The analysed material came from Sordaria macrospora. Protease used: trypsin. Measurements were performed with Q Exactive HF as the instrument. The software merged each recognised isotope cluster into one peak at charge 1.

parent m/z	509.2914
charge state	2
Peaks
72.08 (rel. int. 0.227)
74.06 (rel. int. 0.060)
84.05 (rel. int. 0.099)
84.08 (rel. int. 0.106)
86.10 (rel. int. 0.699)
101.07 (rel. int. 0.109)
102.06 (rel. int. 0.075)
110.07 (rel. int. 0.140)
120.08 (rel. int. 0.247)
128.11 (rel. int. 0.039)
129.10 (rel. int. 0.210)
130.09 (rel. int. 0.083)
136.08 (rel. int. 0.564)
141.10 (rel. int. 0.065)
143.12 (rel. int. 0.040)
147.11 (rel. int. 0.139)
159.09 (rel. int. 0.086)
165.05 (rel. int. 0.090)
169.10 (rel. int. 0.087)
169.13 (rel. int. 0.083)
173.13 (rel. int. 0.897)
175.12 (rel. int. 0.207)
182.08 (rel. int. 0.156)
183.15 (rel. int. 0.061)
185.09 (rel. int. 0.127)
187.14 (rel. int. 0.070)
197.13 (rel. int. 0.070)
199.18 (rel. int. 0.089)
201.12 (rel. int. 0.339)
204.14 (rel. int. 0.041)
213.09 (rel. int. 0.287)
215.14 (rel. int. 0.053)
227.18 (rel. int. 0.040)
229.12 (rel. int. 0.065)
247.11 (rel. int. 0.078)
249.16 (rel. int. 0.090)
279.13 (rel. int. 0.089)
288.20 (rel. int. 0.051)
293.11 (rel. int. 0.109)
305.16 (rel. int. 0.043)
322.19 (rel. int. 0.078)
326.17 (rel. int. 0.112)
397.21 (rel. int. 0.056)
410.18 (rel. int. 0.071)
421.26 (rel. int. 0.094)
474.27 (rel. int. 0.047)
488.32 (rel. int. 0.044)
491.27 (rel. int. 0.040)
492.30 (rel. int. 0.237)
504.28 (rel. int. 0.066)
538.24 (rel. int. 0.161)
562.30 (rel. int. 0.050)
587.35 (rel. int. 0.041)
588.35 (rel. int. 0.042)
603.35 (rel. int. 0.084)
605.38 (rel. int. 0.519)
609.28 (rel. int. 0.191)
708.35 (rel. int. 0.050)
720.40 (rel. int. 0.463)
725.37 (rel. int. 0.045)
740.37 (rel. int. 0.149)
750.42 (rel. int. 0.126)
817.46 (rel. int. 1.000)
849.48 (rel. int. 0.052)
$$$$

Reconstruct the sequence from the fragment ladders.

Precursor record: m/z 509.2914 | charge 2+ | neutral mass 1016.568 Da.

y ladder (C-terminus first), start = water + proton (19.018):
y1 175.12: +156.10 = R
y2 322.19: +147.07 = F
y3 421.26: +99.07 = V
y4 492.30: +71.04 = A
y5 605.38: +113.08 = L/I
y6 720.40: +115.02 = D
y7 817.46: +97.06 = P
Spacing between the final y ion and MH+: 200.12 = maybe L/I + S, or T + V; order not shown

So far the sequence reads (200.12 Da)PDLAVFR, with masses in place of the unread parts. Leu and Ile weigh the same, so both are written L.

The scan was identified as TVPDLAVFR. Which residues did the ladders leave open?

Gap 200.12 -> TV (200.116)
The whole peptide comes to 1016.565 Da, against 1016.568 measured.

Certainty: 99%
Labelled peaks:
72.08  immonium V
74.06  a1
86.10  immonium L/I
120.08  immonium F
169.13  int VP-CO
173.13  a2
175.12  y1
185.09  int PD-CO
197.13  int VP
201.12  b2
213.09  int PD
229.12  int DL
305.16  y2-NH3
322.19  y2
326.17  int PDL
397.21  int PDLA
421.26  y3
492.30  y4
588.35  y5-NH3
605.38  y5
720.40  y6
817.46  y7